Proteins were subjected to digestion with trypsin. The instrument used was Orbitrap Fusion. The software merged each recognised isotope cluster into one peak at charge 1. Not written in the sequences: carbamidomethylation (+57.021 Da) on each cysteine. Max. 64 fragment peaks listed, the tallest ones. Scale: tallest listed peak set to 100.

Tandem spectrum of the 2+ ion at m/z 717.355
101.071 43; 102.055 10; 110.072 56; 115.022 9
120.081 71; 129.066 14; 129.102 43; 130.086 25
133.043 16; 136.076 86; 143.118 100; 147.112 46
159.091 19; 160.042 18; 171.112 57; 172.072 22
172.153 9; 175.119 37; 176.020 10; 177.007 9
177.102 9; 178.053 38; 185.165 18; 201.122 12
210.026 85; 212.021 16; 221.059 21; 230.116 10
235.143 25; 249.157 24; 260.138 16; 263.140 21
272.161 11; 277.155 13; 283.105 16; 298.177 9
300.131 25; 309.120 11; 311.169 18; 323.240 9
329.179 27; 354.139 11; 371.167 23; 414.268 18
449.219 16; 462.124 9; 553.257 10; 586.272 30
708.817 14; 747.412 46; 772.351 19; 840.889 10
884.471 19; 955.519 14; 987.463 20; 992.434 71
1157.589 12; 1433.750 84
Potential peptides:
- GITGLGYWHNGMK: 99%
Share of listed intensity explained: 40% | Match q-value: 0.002
Assigned peaks:
110.072,imm(H)
129.102,y1-18
130.086,y1-17
136.076,imm(Y)
143.118,a2
147.112,y1
159.091,imm(W)
171.112,b2
272.161,b3
311.169,b4-18
329.179,b4
449.219,y4
553.257,y9(2+)
586.272,y5
772.351,y6
992.434,y8